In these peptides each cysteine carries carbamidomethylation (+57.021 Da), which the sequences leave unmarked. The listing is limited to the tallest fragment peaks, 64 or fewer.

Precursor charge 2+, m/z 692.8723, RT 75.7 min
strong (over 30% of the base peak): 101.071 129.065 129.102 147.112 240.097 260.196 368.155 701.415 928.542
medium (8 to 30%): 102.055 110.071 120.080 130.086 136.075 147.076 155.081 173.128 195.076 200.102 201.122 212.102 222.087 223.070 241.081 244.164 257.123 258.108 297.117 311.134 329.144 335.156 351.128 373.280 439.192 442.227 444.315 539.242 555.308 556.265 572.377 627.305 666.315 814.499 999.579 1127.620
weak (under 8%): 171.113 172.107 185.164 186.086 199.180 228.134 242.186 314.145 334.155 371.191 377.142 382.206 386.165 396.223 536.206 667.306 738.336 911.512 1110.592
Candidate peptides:
1. EQQANIEQAILK, very strong, 99%
Monoisotopic mass: 1383.7358 Da
Precursor mass error: -4.1 ppm
Matched intensity: 65%
Matched peaks:
147.112,y(1)
260.196,y(2)
373.280,y(3)
444.315,y(4)
572.377,y(5)
701.415,y(6)
814.499,y(7)
928.542,y(8)
999.579,y(9)
258.108,b(2)
386.165,b(3)
129.102,y(1)-H2O
130.086,y(1)-NH3
242.186,y(2)-H2O
911.512,y(8)-NH3
240.097,b(2)-H2O
241.081,b(2)-NH3
368.155,b(3)-H2O
439.192,b(4)-H2O
666.315,b(6)-H2O
667.306,b(6)-NH3
102.055,a(1)
172.107,int. QA-CO
186.086,int. AN
200.102,int. QA
228.134,int. NI
257.123,int. QQ
311.134,int. EQA-H2O
314.145,int. QAN
329.144,int. EQA
371.191,int. IEQ
442.227,int. IEQA
101.071,imm. Q

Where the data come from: The sample was digested using trypsin. Instrument: Q Exactive, HCD.